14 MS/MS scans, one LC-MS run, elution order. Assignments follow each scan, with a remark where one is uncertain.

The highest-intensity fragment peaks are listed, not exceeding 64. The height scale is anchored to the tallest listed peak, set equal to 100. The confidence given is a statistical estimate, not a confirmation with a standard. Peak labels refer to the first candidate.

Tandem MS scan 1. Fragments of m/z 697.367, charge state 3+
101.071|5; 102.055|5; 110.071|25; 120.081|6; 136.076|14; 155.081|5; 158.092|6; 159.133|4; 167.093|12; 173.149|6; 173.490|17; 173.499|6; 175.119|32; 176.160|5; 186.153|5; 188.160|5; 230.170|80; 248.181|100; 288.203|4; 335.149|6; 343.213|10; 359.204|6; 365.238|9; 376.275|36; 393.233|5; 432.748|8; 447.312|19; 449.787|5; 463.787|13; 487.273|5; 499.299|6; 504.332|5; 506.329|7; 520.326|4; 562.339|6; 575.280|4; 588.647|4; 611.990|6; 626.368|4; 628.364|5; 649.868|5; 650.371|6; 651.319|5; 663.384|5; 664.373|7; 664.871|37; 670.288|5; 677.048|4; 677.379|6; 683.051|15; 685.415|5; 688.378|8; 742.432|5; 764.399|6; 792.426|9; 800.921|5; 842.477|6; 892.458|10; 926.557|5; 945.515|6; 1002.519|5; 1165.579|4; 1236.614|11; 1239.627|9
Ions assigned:
175.12: y1 +R
288.20: y2 +L
575.28: y5 +GDD
393.23: b1 +(tmt)-Y
651.32: b3 +EE
764.40: b4 +L
892.46: b5 +Q
158.09: y1-NH3
365.24: a1
101.07: imm(Q)
102.06: imm(E)
110.07: imm(H)
136.08: imm(Y)
230.17: whole tag
Top candidate: (tmt)-YEELQVTAGRHGDDLR via the M+2 peak
Probability correct: 0.65
Competing matches: anything else, 0.35

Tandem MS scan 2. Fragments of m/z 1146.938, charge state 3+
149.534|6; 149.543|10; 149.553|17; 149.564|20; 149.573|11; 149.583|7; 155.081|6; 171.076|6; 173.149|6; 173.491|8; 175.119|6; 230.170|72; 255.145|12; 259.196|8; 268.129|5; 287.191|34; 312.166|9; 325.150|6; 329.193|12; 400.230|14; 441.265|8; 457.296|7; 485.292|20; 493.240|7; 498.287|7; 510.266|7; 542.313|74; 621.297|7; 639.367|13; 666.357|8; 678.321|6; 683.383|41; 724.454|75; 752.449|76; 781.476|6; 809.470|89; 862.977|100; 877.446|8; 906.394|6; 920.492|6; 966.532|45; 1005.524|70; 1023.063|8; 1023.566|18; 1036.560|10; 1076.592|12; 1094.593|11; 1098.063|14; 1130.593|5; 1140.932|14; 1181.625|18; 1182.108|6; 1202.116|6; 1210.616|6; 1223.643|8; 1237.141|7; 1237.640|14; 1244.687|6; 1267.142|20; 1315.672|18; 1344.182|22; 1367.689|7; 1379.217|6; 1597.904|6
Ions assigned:
175.12: y1 +R
329.19: y3 +GP
400.23: y4 +A
683.38: y7 +P(ox)GI
966.53: y10 +P(ox)GL
1094.59: y12 +GA
1181.63: y13 +S
1367.69: y15 +GE
862.98: y16(2+) +K(tmt)
920.49: y17(2+) +D
1005.52: y19(2+) +P(ox)G
1098.06: y21(2+) +GQ
1182.11: y23(2+) +PA
1210.62: y24(2+) +G
1267.14: y25(2+) +P(ox)
1315.67: y26(2+) +P
1344.18: y27(2+) +G
287.19: b1 +(tmt)-G
485.29: b3 +PT
542.31: b4 +G
639.37: b5 +P
752.45: b6 +I
809.47: b7 +G
1076.59: b10 +PP(ox)G
1244.69: b12 +PA
1036.56: b18(2+)
1237.14: b23(2+)
255.15: y2-NH3
312.17: y3-NH3
666.36: y7-NH3
1202.12: y24-NH3(2+)
259.20: a1
457.30: a3
724.45: a6
781.48: a7
1140.93: precursor-H2O(3+)
155.08: int(GP)
171.08: int(P(ox)G)
268.13: int(GPP(ox))
325.15: int(GPP(ox)G)
493.24: int(PP(ox)GPAG)
230.17: whole tag
1237.64: b23(2+) iso1
Top candidate: (tmt)-GPTGPIGPP(ox)GPAGQP(ox)GDK(tmt)GESGAP(ox)GLP(ox)GIAGPR
Probability correct: 0.75
Competing matches: anything else, 0.25

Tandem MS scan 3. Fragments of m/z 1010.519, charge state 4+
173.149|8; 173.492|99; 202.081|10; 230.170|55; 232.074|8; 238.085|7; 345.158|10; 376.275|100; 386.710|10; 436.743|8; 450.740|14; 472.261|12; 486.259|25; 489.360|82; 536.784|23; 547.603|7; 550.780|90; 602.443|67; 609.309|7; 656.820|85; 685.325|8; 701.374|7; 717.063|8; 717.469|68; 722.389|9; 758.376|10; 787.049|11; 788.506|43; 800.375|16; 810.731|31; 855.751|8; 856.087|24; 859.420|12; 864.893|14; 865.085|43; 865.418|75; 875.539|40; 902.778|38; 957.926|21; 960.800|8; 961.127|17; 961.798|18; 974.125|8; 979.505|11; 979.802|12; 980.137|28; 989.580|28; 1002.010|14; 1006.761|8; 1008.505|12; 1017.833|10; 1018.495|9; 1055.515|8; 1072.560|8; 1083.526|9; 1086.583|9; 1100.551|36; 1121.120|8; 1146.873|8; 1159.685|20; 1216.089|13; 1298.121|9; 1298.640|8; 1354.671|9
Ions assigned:
376.28: y1 +K(tmt)
489.36: y2 +L
602.44: y3 +L
717.47: y4 +D
788.51: y5 +A
875.54: y6 +S
989.58: y7 +N
1159.69: y9 +GL
386.71: b4(2+)
450.74: b5(2+) +Q
486.26: b6(2+) +A
1100.55: b7 +E
550.78: b7(2+)
656.82: b9(2+) +PD
685.33: b10(2+) +G
800.38: b12(2+) +TE
960.80: b21(3+)
979.80: b22(3+) +G
1055.52: b24(3+) +LN
1083.53: b7-NH3
1072.56: a7
202.08: int(NS)
472.26: int(LM(cam)GL)
230.17: whole tag
961.13: b21(3+) iso1
980.14: b22(3+) iso1
Top candidate: (tmt)-QREEQAEPDGTEDADK(tmt)SAYLM(cam)GLNSADLLK(tmt)
Probability correct: 0.35
Competing matches: (tmt)-QREEQAEPDGTED(cam)ADK(tmt)SAYLMGLNSADLLK(tmt), 0.15; (tmt)-QREEQAEPDGTEDAD(cam)K(tmt)SAYLMGLNSADLLK(tmt), 0.15; anything else, 0.35
Too few site-determining ions to place the modification firmly.

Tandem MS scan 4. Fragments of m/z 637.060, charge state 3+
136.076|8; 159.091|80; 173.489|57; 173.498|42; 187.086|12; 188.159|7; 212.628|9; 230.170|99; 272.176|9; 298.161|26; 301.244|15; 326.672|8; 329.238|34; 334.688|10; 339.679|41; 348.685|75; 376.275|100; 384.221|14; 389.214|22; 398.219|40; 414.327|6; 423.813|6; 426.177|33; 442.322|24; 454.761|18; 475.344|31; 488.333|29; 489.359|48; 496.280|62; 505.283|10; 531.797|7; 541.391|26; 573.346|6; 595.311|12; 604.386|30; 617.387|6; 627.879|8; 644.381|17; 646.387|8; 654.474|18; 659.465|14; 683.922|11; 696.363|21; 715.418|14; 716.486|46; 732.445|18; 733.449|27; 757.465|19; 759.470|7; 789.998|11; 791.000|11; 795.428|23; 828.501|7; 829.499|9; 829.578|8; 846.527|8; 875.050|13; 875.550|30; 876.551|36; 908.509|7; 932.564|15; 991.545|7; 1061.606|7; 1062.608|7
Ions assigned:
376.28: y1 +K(tmt)
489.36: y2 +L
659.47: y4 +GI
716.49: y5 +G
212.63: b1(2+) +(tmt)-H(cam)
595.31: b3 +GN
298.16: b3(2+)
696.36: b4 +T
348.69: b4(2+)
795.43: b5 +V
398.22: b5(2+)
908.51: b6 +L
454.76: b6(2+)
505.28: b7(2+) +T
339.68: b4-H2O(2+)
389.21: b5-H2O(2+)
991.55: b7-H2O
496.28: b7-H2O(2+)
531.80: b8-H2O(2+)
230.17: whole tag
Top candidate: (tmt)-H(cam)GNTVLTALGGILK(tmt)
Probability correct: 0.70
Competing matches: anything else, 0.30

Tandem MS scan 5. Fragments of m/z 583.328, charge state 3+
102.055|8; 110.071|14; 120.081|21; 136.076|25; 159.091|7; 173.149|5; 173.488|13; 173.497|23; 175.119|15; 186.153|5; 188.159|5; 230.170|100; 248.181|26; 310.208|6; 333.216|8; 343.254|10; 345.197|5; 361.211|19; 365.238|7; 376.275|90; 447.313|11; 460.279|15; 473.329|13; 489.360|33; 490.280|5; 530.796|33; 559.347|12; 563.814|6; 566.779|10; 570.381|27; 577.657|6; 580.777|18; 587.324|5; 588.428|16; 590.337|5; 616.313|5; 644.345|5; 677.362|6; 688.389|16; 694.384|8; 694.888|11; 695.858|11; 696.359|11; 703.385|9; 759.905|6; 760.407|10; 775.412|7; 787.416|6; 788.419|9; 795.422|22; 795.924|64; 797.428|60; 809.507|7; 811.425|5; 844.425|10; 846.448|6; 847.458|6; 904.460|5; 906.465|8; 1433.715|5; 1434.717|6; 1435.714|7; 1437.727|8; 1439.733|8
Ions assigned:
376.28: y1 +K(tmt)
489.36: y2 +I
588.43: y3 +V
530.80: y7(2+)
694.38: y10(2+) +VVE
361.21: b1 +(tmt)-M
460.28: b2 +V
559.35: b3 +V
688.39: b4 +E
333.22: a1
577.66: precursor-NH3(3+)
102.06: imm(E)
136.08: imm(Y)
230.17: whole tag
694.89: y10(2+) iso1
Top candidate: (tmt)-MVVESAYEVIK(tmt), carrying a sodium ion in place of a proton (+21.982 Da) at an undetermined site
Probability correct: 0.90

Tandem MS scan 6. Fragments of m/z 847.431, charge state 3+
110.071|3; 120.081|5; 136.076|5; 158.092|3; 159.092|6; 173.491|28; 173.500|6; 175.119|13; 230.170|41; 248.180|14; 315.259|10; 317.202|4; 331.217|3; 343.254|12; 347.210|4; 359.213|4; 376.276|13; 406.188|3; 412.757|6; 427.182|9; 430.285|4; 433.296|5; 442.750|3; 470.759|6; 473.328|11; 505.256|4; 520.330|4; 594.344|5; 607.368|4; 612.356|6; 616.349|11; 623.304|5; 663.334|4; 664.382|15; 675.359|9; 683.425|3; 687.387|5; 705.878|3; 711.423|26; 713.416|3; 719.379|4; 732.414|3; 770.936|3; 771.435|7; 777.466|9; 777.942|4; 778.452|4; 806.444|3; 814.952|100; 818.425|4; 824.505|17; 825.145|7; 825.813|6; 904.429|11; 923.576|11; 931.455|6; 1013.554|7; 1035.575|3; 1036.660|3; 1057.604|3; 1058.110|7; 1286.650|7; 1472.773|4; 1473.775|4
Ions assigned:
175.12: y1 +R
406.19: y3 +C(cam)A
505.26: y4 +V
675.36: y6 +GL
904.43: y9 +GGD
317.20: b1 +(tmt)-S
612.36: b4 +PPT
711.42: b5 +V
824.51: b6 +L
923.58: b7 +V
1036.66: b8 +I
158.09: y1-NH3
594.34: b4-H2O
683.43: a5
230.17: whole tag
Top candidate: (tmt)-SPPTVLVIC(cam)GPGNN(deam)GGDGLVC(cam)AR
Probability correct: 0.80
Competing matches: (tmt)-SPPTVLVIC(cam)GPGN(deam)NGGDGLVC(cam)AR, 0.10
Too few site-determining ions to place the modification firmly.

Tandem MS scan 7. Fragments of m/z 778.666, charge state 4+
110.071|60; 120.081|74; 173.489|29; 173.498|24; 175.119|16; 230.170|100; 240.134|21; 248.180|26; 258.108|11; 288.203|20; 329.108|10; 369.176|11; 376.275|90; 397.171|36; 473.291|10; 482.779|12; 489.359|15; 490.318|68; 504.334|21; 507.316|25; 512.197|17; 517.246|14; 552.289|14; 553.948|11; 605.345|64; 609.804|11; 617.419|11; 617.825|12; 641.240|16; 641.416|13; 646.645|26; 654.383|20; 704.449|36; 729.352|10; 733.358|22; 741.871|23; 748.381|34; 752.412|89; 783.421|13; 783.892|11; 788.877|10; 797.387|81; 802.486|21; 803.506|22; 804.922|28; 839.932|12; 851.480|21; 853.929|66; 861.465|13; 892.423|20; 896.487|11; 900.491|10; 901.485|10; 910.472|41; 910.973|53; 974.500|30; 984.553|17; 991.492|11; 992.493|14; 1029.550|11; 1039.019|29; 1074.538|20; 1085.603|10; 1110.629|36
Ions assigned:
376.28: y1 +K(tmt)
490.32: y2 +N
605.35: y3 +D
752.41: y4 +F
851.48: y5 +V
733.36: b10(2+)
797.39: b11(2+) +Q
853.93: b12(2+) +L
910.47: b13(2+) +I
974.50: b14(2+) +Q
1039.02: b15(2+) +E
1074.54: b16(2+) +A
473.29: y2-NH3
788.88: b11-NH3(2+)
258.11: int(QE)
110.07: imm(H)
120.08: imm(F)
230.17: whole tag
910.97: b13(2+) iso1
Top candidate: (tmt)-NNIDK(succ)LEGDHQLIQEALVFDNK(tmt)
Probability correct: 0.65
Competing matches: anything else, 0.35

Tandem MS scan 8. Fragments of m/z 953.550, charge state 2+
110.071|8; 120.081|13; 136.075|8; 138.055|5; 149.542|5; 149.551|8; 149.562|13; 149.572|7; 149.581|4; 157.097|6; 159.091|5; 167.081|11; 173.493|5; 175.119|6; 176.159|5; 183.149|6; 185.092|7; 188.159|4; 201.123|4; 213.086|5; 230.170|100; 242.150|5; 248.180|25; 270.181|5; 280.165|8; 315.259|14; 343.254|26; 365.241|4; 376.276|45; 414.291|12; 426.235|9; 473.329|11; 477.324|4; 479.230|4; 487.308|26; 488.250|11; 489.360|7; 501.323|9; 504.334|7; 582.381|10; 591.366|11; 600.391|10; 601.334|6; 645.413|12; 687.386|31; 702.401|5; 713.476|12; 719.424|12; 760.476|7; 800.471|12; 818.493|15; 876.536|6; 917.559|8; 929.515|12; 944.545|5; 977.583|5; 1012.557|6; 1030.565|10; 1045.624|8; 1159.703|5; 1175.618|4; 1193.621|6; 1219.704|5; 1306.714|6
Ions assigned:
376.28: y1 +K(tmt)
487.31: y2 +E(-h2o)
600.39: y3 +L
713.48: y4 +L
876.54: y5 +Y
977.58: y6 +T
1219.70: y8 +IE
343.25: b1 +(tmt)-L
414.29: b2 +A
501.32: b3 +S
687.39: b5 +AD
800.47: b6 +I
929.52: b7 +E
1030.57: b8 +T
1193.62: b9 +Y
1306.71: b10 +L
582.38: y3-H2O
1012.56: b8-H2O
1175.62: b9-H2O
315.26: a1
473.33: a3
944.55: precursor-H2O(2+)
136.08: imm(Y)
230.17: whole tag
Top candidate: (tmt)-LASADIETYLLE(-h2o)K(tmt)
Probability correct: 0.90

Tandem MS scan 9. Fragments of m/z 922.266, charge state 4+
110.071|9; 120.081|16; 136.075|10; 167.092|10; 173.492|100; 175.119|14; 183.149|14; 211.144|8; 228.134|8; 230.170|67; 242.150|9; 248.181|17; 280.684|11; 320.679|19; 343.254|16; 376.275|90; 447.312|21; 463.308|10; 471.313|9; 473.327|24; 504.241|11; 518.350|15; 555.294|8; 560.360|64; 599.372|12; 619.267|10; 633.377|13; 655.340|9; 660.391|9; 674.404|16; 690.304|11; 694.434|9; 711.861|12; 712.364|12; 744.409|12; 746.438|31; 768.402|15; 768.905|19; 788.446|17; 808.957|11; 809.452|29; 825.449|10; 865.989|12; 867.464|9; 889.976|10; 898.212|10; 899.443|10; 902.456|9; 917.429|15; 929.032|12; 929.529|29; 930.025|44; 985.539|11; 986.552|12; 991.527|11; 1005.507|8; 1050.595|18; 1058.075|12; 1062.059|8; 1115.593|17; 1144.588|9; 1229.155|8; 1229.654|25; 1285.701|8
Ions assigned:
376.28: y1 +K(tmt)
463.31: y2 +S
560.36: y3 +P
280.68: y3(2+)
674.40: y4 +N
788.45: y5 +N
343.25: b1 +(tmt)-L
471.31: b2 +Q
599.37: b3 +Q
746.44: b4 +F
929.03: b13(2+)
1058.08: b15(2+) +EE
1115.59: b16(2+) +N(deam)
1229.16: b19(2+) +GLG
1285.70: b20(2+) +I
228.13: int(GLG)
744.41: int(QK(tmt)EE)
120.08: imm(F)
230.17: whole tag
929.53: b13(2+) iso1
930.03: b13(2+) iso2
1229.65: b19(2+) iso1
Top candidate: (tmt)-LQQFPGGSVDLQK(tmt)EEN(deam)GLGILTLNNPSK(tmt) via the M+1 peak
Probability correct: 0.90

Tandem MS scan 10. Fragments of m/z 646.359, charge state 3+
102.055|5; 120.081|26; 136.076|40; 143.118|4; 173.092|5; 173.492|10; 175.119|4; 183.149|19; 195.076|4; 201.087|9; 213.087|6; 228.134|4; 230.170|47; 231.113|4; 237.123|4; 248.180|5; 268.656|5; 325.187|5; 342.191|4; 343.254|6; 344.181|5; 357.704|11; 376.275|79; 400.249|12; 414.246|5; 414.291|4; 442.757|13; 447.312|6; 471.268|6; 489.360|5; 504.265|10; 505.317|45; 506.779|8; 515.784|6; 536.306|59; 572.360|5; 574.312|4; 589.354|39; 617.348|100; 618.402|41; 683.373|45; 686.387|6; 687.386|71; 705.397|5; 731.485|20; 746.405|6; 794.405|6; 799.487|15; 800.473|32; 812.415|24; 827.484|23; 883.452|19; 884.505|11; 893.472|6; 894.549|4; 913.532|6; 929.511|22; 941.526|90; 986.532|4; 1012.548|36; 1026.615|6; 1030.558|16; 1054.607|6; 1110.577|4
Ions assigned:
376.28: y1 +K(tmt)
536.31: y2 +C(cam)
268.66: y2(2+)
683.37: y3 +F
342.19: y3(2+)
812.42: y4 +E
883.45: y5 +A
1110.58: y8 +GGL
504.27: b2 +(tmt)-E(-h2o)Y
617.35: b3 +L
827.48: b5 +PI
884.51: b6 +G
941.53: b7 +G
1054.61: b8 +L
794.41: y4-H2O
589.35: a3
799.49: a5
913.53: a7
1026.62: a8
173.09: int(AE-CO)
201.09: int(AE)
228.13: int(IGG)
325.19: int(PIGG)
102.06: imm(E)
120.08: imm(F)
136.08: imm(Y)
230.17: whole tag
Top candidate: (tmt)-E(-h2o)YLPIGGLAEFC(cam)K(tmt)
Probability correct: 0.85
Competing matches: anything else, 0.15

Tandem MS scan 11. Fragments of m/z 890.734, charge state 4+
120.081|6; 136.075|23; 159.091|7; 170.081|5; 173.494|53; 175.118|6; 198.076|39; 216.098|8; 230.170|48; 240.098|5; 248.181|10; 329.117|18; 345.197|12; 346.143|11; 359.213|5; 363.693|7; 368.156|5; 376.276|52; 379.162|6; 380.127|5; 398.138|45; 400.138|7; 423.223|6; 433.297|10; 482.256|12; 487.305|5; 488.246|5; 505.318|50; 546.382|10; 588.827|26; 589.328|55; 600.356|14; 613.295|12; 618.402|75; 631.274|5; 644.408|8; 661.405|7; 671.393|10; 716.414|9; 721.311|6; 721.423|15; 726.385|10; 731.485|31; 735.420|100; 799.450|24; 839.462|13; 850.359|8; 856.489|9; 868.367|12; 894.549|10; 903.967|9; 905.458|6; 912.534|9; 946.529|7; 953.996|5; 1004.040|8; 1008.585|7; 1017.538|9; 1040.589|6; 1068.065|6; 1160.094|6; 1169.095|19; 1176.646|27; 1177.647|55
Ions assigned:
376.28: y1 +K(tmt)
505.32: y2 +E
618.40: y3 +I
731.49: y4 +I
894.55: y5 +Y
1008.59: y6 +N
345.20: b1 +(tmt)-D
482.26: b2 +H
613.30: b3 +M
726.39: b4 +I
363.69: b4(2+)
839.46: b5 +I
735.42: b8(2+) +SWK(tmt)
946.53: b12(2+)
1004.04: b13(2+) +D
1169.10: b17(2+)
487.31: y2-H2O
1160.09: b17-H2O(2+)
216.10: int(TN)
379.16: int(TNY)
423.22: int(PPLD)
136.08: imm(Y)
159.09: imm(W)
230.17: whole tag
Top candidate: (tmt)-DHMIISWK(tmt)PPLDDGGSEITNYIIEK(tmt) via the M+1 peak
Probability correct: 0.99

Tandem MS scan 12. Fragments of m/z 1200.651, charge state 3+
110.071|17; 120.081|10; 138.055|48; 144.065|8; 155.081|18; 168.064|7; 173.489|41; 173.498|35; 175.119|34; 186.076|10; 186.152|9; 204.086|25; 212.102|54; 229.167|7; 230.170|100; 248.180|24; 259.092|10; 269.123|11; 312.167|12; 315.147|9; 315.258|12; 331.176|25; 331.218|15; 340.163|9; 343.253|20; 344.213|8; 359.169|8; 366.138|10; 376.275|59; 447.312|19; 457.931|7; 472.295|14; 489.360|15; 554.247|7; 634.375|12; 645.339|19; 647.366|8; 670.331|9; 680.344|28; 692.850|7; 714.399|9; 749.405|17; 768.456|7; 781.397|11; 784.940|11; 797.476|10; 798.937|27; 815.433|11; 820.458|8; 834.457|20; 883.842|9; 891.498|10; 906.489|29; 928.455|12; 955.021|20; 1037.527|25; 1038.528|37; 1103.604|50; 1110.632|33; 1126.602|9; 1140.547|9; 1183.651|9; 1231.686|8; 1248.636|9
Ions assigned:
175.12: y1 +R
645.34: y5
1110.63: y10
331.22: b1 +(tmt)-T
680.34: b4 +SFD
781.40: b5 +T
928.46: b6 +F
1140.55: b8 +PD
749.41: b9(2+) +K(tmt)
798.94: b10(2+) +V
834.46: b11(2+) +A
955.02: b13(2+) +IQ
110.07: imm(H)
120.08: imm(F)
230.17: whole tag
Top candidate: (tmt)-TSFDTFPDK(tmt)VAIQLNDTHPALAIPELMR via the M+1 peak
Probability correct: 0.90

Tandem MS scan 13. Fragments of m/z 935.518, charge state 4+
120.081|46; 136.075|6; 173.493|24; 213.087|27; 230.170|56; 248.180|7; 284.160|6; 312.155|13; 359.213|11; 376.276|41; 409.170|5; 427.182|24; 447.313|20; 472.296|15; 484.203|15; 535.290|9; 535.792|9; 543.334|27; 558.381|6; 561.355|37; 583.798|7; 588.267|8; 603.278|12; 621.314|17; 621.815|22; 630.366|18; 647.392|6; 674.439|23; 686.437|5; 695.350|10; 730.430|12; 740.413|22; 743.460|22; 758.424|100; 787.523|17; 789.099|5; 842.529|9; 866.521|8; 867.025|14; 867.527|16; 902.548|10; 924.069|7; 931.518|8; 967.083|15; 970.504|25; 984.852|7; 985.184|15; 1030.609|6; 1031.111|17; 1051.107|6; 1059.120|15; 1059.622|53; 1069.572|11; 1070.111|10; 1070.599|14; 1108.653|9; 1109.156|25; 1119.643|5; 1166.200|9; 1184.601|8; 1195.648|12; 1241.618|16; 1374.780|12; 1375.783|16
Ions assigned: no assignments
Top candidate: no confident match

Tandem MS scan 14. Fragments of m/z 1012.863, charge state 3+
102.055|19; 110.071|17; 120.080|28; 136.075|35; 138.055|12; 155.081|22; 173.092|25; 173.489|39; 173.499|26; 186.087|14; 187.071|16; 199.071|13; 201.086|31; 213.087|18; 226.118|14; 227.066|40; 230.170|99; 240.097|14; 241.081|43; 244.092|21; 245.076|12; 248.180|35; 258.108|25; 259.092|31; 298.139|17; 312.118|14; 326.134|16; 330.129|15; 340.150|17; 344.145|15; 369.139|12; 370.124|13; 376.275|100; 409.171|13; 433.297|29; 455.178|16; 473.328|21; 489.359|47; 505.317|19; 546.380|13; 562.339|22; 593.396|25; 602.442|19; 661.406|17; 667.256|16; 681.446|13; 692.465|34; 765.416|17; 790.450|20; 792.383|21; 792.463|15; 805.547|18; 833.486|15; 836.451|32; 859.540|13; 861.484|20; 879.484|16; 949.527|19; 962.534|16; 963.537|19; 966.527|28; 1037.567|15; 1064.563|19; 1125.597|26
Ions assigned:
376.28: y1 +K(tmt)
433.30: y2 +G
562.34: y3 +E
661.41: y4 +V
790.45: y5 +E
861.48: y6 +A
962.53: y7 +T
1125.60: y8 +Y
593.40: b3 +(tmt)-HIL
692.47: b4 +V
805.55: b5 +I
102.06: imm(E)
110.07: imm(H)
120.08: imm(F)
136.08: imm(Y)
230.17: whole tag
963.54: y7 iso1
Top candidate: (tmt)-HILVINNSQFDDEGVYTAEVEGK(tmt) via the M+1 peak
Probability correct: 0.98

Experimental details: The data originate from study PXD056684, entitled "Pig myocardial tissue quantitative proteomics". The sample was sourced from Sus scrofa domesticus. The study asks how low cumulative doses of doxorubicin affect the myocardium of pigs with pre-existing left ventricular pressure overload from aortic banding. Sixteen pigs were split into control, doxorubicin, banding and banding plus doxorubicin groups, and the heart tissue was analysed by TMT10plex quantitative proteomics, with groups mixed within each multiplex run. Myocardial proteins were digested with trypsin on 30K filters and labelled with TMT10plex. Peptides were separated on a 50 cm C18 nano-column with a 300 min gradient and analysed on an Orbitrap Fusion by DDA with HCD fragmentation. The sample: strain: Large White; material: myocardial tissue. Digestion protease: trypsin. Setup: Orbitrap Fusion, HCD.